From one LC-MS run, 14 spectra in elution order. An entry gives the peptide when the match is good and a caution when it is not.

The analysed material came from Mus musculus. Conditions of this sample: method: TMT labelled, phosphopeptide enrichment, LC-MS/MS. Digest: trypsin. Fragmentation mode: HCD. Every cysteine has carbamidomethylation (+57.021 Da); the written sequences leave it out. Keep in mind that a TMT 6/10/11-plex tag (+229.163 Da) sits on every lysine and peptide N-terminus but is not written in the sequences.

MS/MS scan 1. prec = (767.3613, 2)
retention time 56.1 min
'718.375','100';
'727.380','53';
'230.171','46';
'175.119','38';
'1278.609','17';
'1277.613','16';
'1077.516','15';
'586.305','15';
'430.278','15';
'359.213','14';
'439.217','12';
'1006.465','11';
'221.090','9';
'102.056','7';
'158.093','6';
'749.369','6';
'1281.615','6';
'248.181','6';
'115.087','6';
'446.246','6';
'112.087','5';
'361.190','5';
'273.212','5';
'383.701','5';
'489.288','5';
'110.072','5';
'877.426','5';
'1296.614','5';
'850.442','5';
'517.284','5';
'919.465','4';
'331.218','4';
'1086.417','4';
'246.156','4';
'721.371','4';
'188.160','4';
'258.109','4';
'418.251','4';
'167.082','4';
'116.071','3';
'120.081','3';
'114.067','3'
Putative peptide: ESAS[Phospho]YQEALAR (0.99)
PTMs: phosphorylation on S4
Theoretical neutral mass: 1532.7075 Da
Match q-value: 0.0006
Taxon: Mus musculus
Marked peaks:
102.06	imm(E)
112.09	imm(R-NH3)
158.09	y(1)-NH3
175.12	y(1)
230.17	cleaved tag
246.16	y(2)
258.11	int(QE)
331.22	a(1)
359.21	b(1)
418.25	a(2)
430.28	y(4)
446.25	b(2)
489.29	a(3)
517.28	b(3)
586.31	b(4)-H3PO4
718.38	prec-H3PO4(2+)
749.37	b(5)-H3PO4
850.44	y(7)
877.43	b(6)-H3PO4
919.47	y(8)-H3PO4
1006.47	b(7)-H3PO4
1077.52	b(8)-H3PO4

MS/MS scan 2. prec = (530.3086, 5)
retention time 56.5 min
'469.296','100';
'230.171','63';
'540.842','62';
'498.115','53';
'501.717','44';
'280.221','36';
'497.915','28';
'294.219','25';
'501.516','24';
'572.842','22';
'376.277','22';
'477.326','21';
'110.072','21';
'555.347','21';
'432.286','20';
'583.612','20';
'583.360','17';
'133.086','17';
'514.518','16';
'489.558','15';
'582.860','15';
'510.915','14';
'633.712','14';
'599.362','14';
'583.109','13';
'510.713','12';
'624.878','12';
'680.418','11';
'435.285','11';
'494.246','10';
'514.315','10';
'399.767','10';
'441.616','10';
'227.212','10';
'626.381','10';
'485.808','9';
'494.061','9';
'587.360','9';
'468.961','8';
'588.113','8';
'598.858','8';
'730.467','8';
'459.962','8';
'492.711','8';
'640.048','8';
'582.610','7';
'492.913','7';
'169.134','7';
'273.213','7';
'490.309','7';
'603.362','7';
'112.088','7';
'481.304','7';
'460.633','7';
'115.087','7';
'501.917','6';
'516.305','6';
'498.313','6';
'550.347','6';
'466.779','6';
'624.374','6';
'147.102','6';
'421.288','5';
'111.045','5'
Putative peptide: KPNATRPVT[Phospho]PPRGM[Oxidation]ITK (0.90); alternatively KPNAT[Phospho]RPVTPPRGM[Oxidation]ITK (0.10)
Positional isomers that this scan does not fully resolve.
PTMs: phosphorylation on T9 and oxidation on M14
Theoretical neutral mass: 2646.5013 Da
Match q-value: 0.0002
Taxon: Mus musculus
Marked peaks, taking the likeliest candidate:
112.09	imm(R-NH3)
230.17	cleaved tag
294.22	b(1)(2+)
376.28	y(1)
399.77	b(3)(2+)
435.29	b(4)(2+)
441.62	b(8)(3+)
466.78	y(6)-H2O(2+)
477.33	y(2)
485.81	b(5)(2+)
510.71	prec-H3PO4(5+)
510.92	prec-H3PO4(5+) 13C
540.84	y(8)-CH4SO(2+)
555.35	b(6)-NH3(2+)
572.84	y(8)(2+)
730.47	y(5)-CH4SO

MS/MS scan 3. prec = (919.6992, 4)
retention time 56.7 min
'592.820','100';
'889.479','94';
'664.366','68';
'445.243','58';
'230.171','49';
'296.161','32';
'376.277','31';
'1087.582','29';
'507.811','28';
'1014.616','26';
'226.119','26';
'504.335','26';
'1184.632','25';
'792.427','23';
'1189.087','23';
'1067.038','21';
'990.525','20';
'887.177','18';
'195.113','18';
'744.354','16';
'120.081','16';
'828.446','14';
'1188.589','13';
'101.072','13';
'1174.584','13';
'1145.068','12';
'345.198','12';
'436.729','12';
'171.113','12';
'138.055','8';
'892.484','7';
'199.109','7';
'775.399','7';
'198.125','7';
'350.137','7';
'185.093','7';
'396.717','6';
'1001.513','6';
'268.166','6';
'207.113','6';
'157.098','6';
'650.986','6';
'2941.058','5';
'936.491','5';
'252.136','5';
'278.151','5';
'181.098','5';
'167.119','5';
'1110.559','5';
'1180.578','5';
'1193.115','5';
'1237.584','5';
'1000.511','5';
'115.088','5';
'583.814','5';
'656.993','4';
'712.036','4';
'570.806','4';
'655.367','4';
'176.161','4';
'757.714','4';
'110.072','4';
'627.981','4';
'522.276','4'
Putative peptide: DKSRS[Phospho]PSQNSQQSFDSSSPPTPQCQK (0.85); alternatively DKS[Phospho]RSPSQNSQQSFDSSSPPTPQCQK (0.15)
Positional isomers that this scan does not fully resolve.
PTMs: phosphorylation on S5
Theoretical neutral mass: 3674.7605 Da
Taxon: Mus musculus
Marked peaks, taking the likeliest candidate:
101.07	imm(Q)
120.08	imm(F)
157.10	int(PS-CO)
167.12	int(PP-CO)
171.11	int(PT-CO)
181.10	int(PT-H2O)
185.09	int(PS)
195.11	int(PP)
198.13	int(PQ-CO)
199.11	int(PT)
226.12	int(PQ)
230.17	cleaved tag
278.15	int(PPT-H2O)
296.16	int(PPT)
345.20	b(1)
350.14	int(SFD)
376.28	y(1)
396.72	y(4)(2+)
436.73	y(5)-NH3(2+)
445.24	y(5)(2+)
504.34	y(2)
507.81	b(5)-H3PO4(2+)
583.81	y(8)-H2O(2+)
592.82	y(8)(2+)
627.98	b(12)(3+)
656.99	b(13)(3+)
664.37	y(3)
744.35	b(15)(3+)
775.40	y(4)-NH3
792.43	y(4)
828.45	b(11)-H3PO4(2+)
889.48	y(5)
892.48	b(12)-H3PO4(2+)
990.53	y(6)
1014.62	b(5)-H3PO4
1067.04	b(15)-H3PO4(2+)
1087.58	y(7)
1110.56	b(16)-H3PO4(2+)
1184.63	y(8)
1237.58	b(18)-H2O(2+)

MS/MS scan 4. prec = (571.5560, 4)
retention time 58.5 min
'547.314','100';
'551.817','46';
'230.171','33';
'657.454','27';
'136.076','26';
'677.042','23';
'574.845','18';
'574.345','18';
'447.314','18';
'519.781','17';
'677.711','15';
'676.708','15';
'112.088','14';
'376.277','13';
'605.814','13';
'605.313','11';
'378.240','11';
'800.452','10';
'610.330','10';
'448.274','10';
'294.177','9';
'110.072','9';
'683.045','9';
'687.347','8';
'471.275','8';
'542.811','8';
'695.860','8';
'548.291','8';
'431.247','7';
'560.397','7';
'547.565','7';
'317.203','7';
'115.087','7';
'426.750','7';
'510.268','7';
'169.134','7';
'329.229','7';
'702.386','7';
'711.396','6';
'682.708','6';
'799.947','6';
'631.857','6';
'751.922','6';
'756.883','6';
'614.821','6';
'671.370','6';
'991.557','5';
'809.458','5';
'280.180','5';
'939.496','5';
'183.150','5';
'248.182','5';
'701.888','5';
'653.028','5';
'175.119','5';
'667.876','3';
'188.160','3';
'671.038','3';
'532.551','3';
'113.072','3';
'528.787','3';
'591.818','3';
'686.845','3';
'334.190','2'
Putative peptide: SNRPVS[Phospho]ADGNYRPLAK (0.99)
PTMs: phosphorylation on S6
Theoretical neutral mass: 2282.1938 Da
Taxon: Mus musculus
Marked peaks:
112.09	imm(R-NH3)
136.08	imm(Y)
230.17	cleaved tag
294.18	b(3)(2+)
317.20	b(1)
329.23	y(4)(2+)
334.19	b(4)-NH3(2+)
376.28	y(1)
426.75	b(6)-H3PO4(2+)
431.25	b(2)
447.31	y(2)
519.78	b(8)-H3PO4(2+)
548.29	b(9)-H3PO4(2+)
560.40	y(3)
574.35	y(8)(2+)
574.85	y(8)(2+) 13C
605.31	b(10)-H3PO4(2+)
605.81	b(10)-H3PO4(2+) 13C
631.86	y(9)(2+)
657.45	y(4)
686.85	b(11)-H3PO4(2+)
701.89	y(11)-H3PO4(2+)
702.39	y(11)-H3PO4(2+) 13C
799.95	y(13)-H3PO4(2+)
800.45	y(13)-H3PO4(2+) 13C

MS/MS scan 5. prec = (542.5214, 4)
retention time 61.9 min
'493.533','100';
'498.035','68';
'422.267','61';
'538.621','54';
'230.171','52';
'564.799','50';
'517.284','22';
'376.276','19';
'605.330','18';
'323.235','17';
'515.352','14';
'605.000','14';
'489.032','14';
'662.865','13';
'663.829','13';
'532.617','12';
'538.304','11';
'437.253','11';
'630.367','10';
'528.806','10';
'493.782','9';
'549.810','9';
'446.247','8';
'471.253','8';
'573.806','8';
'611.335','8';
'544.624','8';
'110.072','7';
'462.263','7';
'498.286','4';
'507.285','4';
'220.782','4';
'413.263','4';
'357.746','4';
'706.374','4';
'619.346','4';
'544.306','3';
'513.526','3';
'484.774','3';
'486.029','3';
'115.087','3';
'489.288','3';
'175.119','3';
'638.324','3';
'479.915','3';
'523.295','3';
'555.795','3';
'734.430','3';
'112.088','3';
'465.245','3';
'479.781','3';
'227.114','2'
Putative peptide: ESALSRAS[Phospho]DES[Phospho]LRK (0.70); alternatively ESALS[Phospho]RASDES[Phospho]LRK (0.30)
Positional isomers that this scan does not fully resolve.
Taxon: Mus musculus
Marked peaks, taking the likeliest candidate:
112.09	imm(R-NH3)
230.17	cleaved tag
323.24	y(3)(2+)
357.75	y(4)-H3PO4(2+)
376.28	y(1)
422.27	y(5)-H3PO4(2+)
437.25	b(6)(2+)
446.25	b(2)
471.25	y(5)(2+)
479.78	y(6)-H3PO4(2+)
489.29	a(3)
507.29	b(8)-H3PO4(2+)
515.35	y(2)-NH3
517.28	b(3)
564.80	b(9)-H3PO4(2+)
630.37	b(4)

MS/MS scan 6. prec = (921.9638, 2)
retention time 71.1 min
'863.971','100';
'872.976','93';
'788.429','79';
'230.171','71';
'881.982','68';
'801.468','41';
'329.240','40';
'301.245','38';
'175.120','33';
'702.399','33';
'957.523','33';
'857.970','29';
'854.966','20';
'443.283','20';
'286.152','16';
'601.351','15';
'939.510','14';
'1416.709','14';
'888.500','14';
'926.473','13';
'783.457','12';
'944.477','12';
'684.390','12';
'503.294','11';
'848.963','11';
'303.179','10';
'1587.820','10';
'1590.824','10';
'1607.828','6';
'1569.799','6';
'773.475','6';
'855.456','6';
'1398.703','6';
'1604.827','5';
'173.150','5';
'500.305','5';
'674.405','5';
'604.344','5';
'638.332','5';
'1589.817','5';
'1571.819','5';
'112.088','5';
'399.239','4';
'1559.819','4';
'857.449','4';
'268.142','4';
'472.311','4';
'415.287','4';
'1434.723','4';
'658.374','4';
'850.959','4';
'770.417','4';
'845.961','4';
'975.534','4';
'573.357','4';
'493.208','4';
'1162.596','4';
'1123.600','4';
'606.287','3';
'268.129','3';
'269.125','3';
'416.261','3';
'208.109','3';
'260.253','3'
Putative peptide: VNGTTVSS[Phospho]PSTSLQR (0.95)
PTMs: phosphorylation on S8
Theoretical neutral mass: 1841.9087 Da
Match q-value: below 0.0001
Taxon: Mus musculus
Marked peaks:
112.09	imm(R-NH3)
175.12	y(1)
230.17	cleaved tag
286.15	y(2)-NH3
301.25	a(1)
303.18	y(2)
329.24	b(1)
399.24	y(3)-NH3
415.29	a(2)
416.26	y(3)
443.28	b(2)
472.31	a(3)
500.31	b(3)
503.29	y(4)
573.36	a(4)
601.35	b(4)
604.34	y(5)
674.41	a(5)
684.39	b(5)-H2O
702.40	b(5)
770.42	y(7)-H2O
773.48	a(6)
783.46	b(6)-H2O
788.43	y(7)
801.47	b(6)
857.45	y(8)-H3PO4
872.98	prec-H3PO4(2+)
888.50	b(7)
944.48	y(9)-H3PO4
957.52	b(8)-H3PO4
1416.71	y(14)-H3PO4

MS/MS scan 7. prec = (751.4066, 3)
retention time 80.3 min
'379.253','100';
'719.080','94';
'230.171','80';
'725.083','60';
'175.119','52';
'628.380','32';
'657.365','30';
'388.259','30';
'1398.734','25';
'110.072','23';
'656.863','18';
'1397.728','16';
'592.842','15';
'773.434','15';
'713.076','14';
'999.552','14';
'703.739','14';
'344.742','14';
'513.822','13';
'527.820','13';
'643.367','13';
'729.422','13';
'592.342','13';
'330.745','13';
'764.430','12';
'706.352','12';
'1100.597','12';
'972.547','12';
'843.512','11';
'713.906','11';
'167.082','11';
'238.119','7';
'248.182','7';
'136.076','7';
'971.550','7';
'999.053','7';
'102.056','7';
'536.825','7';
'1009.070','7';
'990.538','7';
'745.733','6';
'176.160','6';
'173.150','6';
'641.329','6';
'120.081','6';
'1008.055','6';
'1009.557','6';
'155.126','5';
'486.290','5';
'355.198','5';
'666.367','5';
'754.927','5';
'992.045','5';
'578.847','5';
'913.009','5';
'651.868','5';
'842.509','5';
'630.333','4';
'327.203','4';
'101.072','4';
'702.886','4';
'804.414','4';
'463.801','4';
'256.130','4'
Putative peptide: TKS[Phospho]PAEEELTPSAVVR (0.98)
PTMs: phosphorylation on S3
Theoretical neutral mass: 2251.1867 Da
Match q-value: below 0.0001
Taxon: Mus musculus
Marked peaks:
102.06	imm(E)
175.12	y(1)
230.17	cleaved tag
238.12	int(PSA-H2O)
256.13	int(PSA)
344.74	b(2)(2+)
355.20	int(PSAV)
379.25	b(3)-H3PO4(2+)
527.82	b(6)-H3PO4(2+)
592.34	b(7)-H3PO4(2+)
592.84	b(7)-H3PO4(2+) 13C
628.38	y(6)
641.33	b(7)(2+)
656.86	b(8)-H3PO4(2+)
729.42	y(7)
745.73	prec-NH3(3+)
842.51	y(8)
971.55	y(9)
1100.60	y(10)
1397.73	y(13)
1398.73	y(13) 13C

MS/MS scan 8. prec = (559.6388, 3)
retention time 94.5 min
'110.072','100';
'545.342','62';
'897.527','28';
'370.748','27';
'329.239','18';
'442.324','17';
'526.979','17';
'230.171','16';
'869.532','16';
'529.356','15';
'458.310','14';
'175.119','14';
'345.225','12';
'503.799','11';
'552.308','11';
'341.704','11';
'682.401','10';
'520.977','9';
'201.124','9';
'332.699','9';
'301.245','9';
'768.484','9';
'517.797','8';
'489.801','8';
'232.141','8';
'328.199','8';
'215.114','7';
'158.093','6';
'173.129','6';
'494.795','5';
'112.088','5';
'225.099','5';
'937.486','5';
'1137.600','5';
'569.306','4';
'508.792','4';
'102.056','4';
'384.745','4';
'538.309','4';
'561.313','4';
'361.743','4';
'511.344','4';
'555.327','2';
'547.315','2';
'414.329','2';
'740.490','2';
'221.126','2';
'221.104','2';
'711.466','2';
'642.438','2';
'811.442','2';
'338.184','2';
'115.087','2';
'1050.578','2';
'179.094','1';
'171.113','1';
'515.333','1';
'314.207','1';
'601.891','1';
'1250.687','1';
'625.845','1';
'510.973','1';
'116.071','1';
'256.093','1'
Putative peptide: VISLS[Phospho]GEHSIIGR (0.99)
PTMs: phosphorylation on S5
Theoretical neutral mass: 1675.8861 Da
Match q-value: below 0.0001
Taxon: Mus musculus
Marked peaks:
102.06	imm(E)
110.07	imm(H)
112.09	imm(R-NH3)
158.09	y(1)-NH3
171.11	int(IG)
173.13	int(IS-CO)
175.12	y(1)
201.12	int(IS)
215.11	y(2)-NH3
225.10	int(HS)
230.17	cleaved tag
232.14	y(2)
301.25	a(1)
314.21	int(ISL)
328.20	y(3)-NH3
329.24	b(1)
332.70	y(6)-H2O(2+)
338.18	int(HSI)
341.70	y(6)(2+)
345.23	y(3)
414.33	a(2)
442.32	b(2)
458.31	y(4)
511.34	b(3)-H2O
517.80	b(8)-H3PO4(2+)
526.98	prec-H3PO4(3+)
529.36	b(3)
545.34	y(5)
561.31	b(9)-H3PO4(2+)
569.31	y(11)-H3PO4(2+)
625.85	y(12)-H3PO4(2+)
642.44	b(4)
682.40	y(6)
711.47	b(5)-H3PO4
768.48	b(6)-H3PO4
811.44	y(7)
897.53	b(7)-H3PO4
937.49	y(9)-H3PO4
1050.58	y(10)-H3PO4
1137.60	y(11)-H3PO4
1250.69	y(12)-H3PO4

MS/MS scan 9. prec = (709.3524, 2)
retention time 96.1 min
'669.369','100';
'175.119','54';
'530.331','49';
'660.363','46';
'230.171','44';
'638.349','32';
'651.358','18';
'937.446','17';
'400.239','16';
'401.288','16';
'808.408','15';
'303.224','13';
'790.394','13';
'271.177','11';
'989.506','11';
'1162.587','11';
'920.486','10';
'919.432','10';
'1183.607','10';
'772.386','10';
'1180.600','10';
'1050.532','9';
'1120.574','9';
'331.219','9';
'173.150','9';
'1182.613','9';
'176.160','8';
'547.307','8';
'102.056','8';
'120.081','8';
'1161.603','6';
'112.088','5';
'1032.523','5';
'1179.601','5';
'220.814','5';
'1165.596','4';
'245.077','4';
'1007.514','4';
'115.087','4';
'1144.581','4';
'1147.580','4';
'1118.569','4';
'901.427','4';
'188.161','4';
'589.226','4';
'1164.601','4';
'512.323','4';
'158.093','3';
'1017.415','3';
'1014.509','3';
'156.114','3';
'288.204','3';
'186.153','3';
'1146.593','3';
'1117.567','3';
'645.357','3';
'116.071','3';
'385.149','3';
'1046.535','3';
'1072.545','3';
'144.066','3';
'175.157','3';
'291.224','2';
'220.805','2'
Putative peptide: TS[Phospho]FQDELIR (0.95)
PTMs: phosphorylation on S2
Theoretical neutral mass: 1416.6853 Da
Taxon: Mus musculus
Marked peaks:
102.06	imm(E)
112.09	imm(R-NH3)
120.08	imm(F)
158.09	y(1)-NH3
175.12	y(1)
230.17	cleaved tag
245.08	int(DE)
271.18	y(2)-NH3
288.20	y(2)
303.22	a(1)
331.22	b(1)
400.24	b(2)-H3PO4
401.29	y(3)
512.32	y(4)-H2O
530.33	y(4)
547.31	b(3)-H3PO4
645.36	y(5)
660.36	prec-H3PO4(2+)
790.39	b(5)-H3PO4
919.43	b(6)-H3PO4
920.49	y(7)
989.51	y(8)-H3PO4
1017.42	b(6)
1032.52	b(7)-H3PO4

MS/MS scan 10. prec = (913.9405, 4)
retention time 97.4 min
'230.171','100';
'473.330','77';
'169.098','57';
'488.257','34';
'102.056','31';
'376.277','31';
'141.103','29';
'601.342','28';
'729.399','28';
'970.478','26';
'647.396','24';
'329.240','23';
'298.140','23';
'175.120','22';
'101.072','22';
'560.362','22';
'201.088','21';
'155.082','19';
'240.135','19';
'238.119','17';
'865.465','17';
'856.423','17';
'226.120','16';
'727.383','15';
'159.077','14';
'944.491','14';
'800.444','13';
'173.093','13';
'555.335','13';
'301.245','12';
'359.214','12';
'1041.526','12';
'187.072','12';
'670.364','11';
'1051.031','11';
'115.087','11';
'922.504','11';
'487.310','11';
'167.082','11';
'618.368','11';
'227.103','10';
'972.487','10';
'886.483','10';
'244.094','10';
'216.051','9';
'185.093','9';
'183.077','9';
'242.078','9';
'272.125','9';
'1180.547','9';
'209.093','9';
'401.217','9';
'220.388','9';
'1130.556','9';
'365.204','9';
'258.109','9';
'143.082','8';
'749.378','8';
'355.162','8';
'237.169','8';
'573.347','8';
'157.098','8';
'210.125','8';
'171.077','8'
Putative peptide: VPEDGENLIESEKPNTSAES[Phospho]DTEQNPER (0.35); alternatively VPEDGENLIESEKPNTS[Phospho]AESDTEQNPER (0.15); alternatively VPEDGENLIESEKPNTSAESDT[Phospho]EQNPER (0.15); alternatively VPEDGENLIESEKPNT[Phospho]SAESDTEQNPER (0.10)
Positional isomers that this scan does not fully resolve.
Marked peaks, taking the likeliest candidate:
101.07	imm(Q)
102.06	imm(E)
175.12	y(1)
230.17	cleaved tag
301.25	a(1)
329.24	b(1)
401.22	y(3)
555.34	b(3)
670.36	b(4)
727.38	b(5)
856.42	b(6)
970.48	b(7)

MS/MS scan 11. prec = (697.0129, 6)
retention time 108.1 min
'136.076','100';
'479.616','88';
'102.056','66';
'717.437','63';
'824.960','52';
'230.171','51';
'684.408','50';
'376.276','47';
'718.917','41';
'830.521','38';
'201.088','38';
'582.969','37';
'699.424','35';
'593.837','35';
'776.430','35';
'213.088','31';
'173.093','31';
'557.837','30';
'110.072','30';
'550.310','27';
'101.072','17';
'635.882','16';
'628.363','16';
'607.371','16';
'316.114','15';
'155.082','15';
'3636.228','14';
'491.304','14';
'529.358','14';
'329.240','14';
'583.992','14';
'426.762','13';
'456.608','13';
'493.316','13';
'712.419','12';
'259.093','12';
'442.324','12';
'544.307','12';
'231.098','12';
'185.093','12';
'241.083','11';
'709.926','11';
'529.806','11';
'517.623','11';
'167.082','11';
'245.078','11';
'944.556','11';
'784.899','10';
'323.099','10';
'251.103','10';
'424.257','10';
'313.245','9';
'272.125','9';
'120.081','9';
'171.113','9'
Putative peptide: VLSSTINNQVAEADEAAEEETPDS[Phospho]PGVEKHDK (0.99)
PTMs: phosphorylation on S24
Theoretical neutral mass: 4176.0356 Da
Taxon: Mus musculus
Marked peaks:
101.07	imm(Q)
102.06	imm(E)
110.07	imm(H)
155.08	int(PG)
171.11	int(VA)
173.09	int(AE-CO)
185.09	int(PD-CO)
201.09	int(AE)
213.09	int(PD)
230.17	cleaved tag
231.10	int(ET)
241.08	int(EE-H2O)
245.08	int(DE)
259.09	int(EE)
272.13	int(AEA)
316.11	int(EAD)
329.24	b(1)
376.28	y(1)
424.26	y(7)(3+)
442.32	b(2)
456.61	y(8)(3+)
491.30	y(2)
493.32	y(4)(2+)
529.36	b(3)
557.84	y(5)(2+)
582.97	y(11)(3+)
607.37	y(6)(2+)
628.36	y(3)
635.88	y(7)(2+)
684.41	y(8)(2+)
699.42	b(5)-H2O
717.44	b(5)
718.92	y(9)-H3PO4(2+)
776.43	y(10)-H3PO4(2+)
824.96	y(11)-H3PO4(2+)
830.52	b(6)
944.56	b(7)

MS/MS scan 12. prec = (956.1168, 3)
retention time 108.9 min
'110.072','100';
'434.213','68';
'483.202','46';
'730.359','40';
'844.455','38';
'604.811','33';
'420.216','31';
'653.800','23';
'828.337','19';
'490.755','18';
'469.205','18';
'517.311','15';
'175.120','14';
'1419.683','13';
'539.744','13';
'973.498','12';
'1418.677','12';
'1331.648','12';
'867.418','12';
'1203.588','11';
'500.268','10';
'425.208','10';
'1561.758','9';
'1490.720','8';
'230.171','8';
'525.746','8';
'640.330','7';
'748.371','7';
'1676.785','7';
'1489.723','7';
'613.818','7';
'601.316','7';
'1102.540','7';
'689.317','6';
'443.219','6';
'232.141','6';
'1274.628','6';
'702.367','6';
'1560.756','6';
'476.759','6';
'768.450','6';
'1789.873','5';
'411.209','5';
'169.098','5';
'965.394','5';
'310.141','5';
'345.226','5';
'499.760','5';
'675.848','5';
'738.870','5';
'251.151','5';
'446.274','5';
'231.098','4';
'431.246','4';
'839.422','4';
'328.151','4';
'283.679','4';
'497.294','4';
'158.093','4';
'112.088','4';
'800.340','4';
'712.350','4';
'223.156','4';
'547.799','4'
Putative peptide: SNS[Phospho]TEHLLDAASGATEEPTEATLGR (0.60); alternatively SNST[Phospho]EHLLDAASGATEEPTEATLGR (0.25); alternatively S[Phospho]NSTEHLLDAASGATEEPTEATLGR (0.15)
Positional isomers that this scan does not fully resolve.
Taxon: Mus musculus
Marked peaks, taking the likeliest candidate:
110.07	imm(H)
112.09	imm(R-NH3)
158.09	y(1)-NH3
175.12	y(1)
223.16	int(HL-CO)
230.17	cleaved tag
231.10	int(TE)
232.14	y(2)
251.15	int(HL)
310.14	int(EPT-H2O)
328.15	int(EPT)
345.23	y(3)
431.25	b(2)
434.21	b(6)-H3PO4(2+)
446.27	y(4)
483.20	b(6)(2+)
490.76	b(7)-H3PO4(2+)
500.27	b(3)-H3PO4
517.31	y(5)
539.74	b(7)(2+)
601.32	b(4)-H3PO4
604.81	b(9)-H3PO4(2+)
640.33	b(10)-H3PO4(2+)
653.80	b(9)(2+)
675.85	b(11)-H3PO4(2+)
689.32	b(10)(2+)
730.36	b(5)-H3PO4
800.34	a(5)
828.34	b(5)
844.46	y(8)
867.42	b(6)-H3PO4
965.39	b(6)
973.50	y(9)
1102.54	y(10)
1203.59	y(11)
1274.63	y(12)
1331.65	y(13)
1418.68	y(14)
1419.68	y(14) 13C
1489.72	y(15)
1490.72	y(15) 13C
1560.76	y(16)
1561.76	y(16) 13C

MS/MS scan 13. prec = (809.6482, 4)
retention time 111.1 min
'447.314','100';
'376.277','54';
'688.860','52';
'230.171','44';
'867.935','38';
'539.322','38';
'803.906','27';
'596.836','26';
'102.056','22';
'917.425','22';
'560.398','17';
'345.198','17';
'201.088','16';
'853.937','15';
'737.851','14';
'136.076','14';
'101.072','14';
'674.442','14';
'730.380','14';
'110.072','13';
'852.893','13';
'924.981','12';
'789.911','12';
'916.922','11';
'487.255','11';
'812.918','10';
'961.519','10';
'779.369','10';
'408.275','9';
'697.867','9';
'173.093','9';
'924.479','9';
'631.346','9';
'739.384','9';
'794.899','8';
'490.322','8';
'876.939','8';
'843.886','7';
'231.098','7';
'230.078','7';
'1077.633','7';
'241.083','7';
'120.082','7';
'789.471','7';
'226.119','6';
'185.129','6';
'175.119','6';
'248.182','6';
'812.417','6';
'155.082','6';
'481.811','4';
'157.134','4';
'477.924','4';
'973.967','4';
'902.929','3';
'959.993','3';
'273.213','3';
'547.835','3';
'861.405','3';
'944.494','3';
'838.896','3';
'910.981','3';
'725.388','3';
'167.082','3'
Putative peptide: DIKFDDS[Phospho]DTEQIAEEGDDNLAK (0.98)
PTMs: phosphorylation on S7
Theoretical neutral mass: 3234.5426 Da
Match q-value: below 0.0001
Taxon: Mus musculus
Marked peaks:
101.07	imm(Q)
102.06	imm(E)
120.08	imm(F)
157.13	int(IA-CO)
173.09	int(AE-CO)
185.13	int(IA)
201.09	int(AE)
230.08	int(DN)
230.17	cleaved tag
231.10	int(TE)
345.20	b(1)
376.28	y(1)
408.28	b(3)(2+)
447.31	y(2)
481.81	b(4)(2+)
539.32	b(5)(2+)
560.40	y(3)
596.84	b(6)(2+)
631.35	b(7)-H3PO4(2+)
674.44	y(4)
688.86	b(8)-H3PO4(2+)
737.85	b(8)(2+)
739.38	b(9)-H3PO4(2+)
779.37	b(9)-H2O(2+)
789.47	y(5)
803.91	b(10)-H3PO4(2+)
843.89	b(10)-H2O(2+)
852.89	b(10)(2+)
867.94	b(11)-H3PO4(2+)
916.92	b(11)(2+)
917.43	b(11)(2+) 13C
924.48	b(12)-H3PO4(2+)
924.98	b(12)-H3PO4(2+) 13C
944.49	y(7)-NH3
959.99	b(13)-H3PO4(2+)
961.52	y(7)
1077.63	b(5)

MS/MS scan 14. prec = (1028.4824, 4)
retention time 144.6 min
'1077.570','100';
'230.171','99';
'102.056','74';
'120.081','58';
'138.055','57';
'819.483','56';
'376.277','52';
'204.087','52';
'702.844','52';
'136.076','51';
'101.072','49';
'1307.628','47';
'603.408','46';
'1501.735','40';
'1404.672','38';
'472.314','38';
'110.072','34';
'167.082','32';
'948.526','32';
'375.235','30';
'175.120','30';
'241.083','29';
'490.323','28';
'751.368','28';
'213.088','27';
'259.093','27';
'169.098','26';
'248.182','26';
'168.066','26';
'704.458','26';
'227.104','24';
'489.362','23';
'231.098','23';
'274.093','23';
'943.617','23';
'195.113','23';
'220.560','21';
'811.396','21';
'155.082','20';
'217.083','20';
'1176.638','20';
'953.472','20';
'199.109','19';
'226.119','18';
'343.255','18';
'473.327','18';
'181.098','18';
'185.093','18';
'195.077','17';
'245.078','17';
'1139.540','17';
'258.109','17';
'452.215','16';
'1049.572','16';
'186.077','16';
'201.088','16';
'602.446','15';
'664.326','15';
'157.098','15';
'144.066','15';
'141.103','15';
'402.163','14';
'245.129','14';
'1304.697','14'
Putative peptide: LFITDEEVGAEETETDTFDGT[Phospho]PPPAGEAAFSSDSLR (0.30); alternatively LFITDEEVGAEET[Phospho]ETDTFDGTPPPAGEAAFSSDSLR (0.20); alternatively LFITDEEVGAEETET[Phospho]DTFDGTPPPAGEAAFSSDSLR (0.15); alternatively LFITDEEVGAEETETDT[Phospho]FDGTPPPAGEAAFSSDSLR (0.15)
Positional isomers that this scan does not fully resolve.
Taxon: Mus musculus
Marked peaks, taking the likeliest candidate:
102.06	imm(E)
120.08	imm(F)
141.10	int(PA-CO)
157.10	int(VG)
169.10	int(PA)
175.12	y(1)
195.11	int(PP)
201.09	int(AE)
213.09	int(ET-H2O)
217.08	int(TD)
226.12	int(PAG)
230.17	cleaved tag
231.10	int(ET)
241.08	int(EE-H2O)
245.08	int(DE)
258.11	int(GAE)
259.09	int(EE)
343.26	b(1)
375.24	y(3)
452.22	int(PPAGE)
472.31	b(2)-H2O
490.32	b(2)
603.41	b(3)
664.33	y(6)
702.84	y(14)(2+)
704.46	b(4)
751.37	y(15)(2+)
811.40	y(7)
819.48	b(5)
948.53	b(6)
953.47	y(9)
1049.57	a(7)
1077.57	b(7)
1139.54	y(11)
1176.64	b(8)
1304.70	b(10)
1307.63	y(13)
1404.67	y(14)
1501.74	y(15)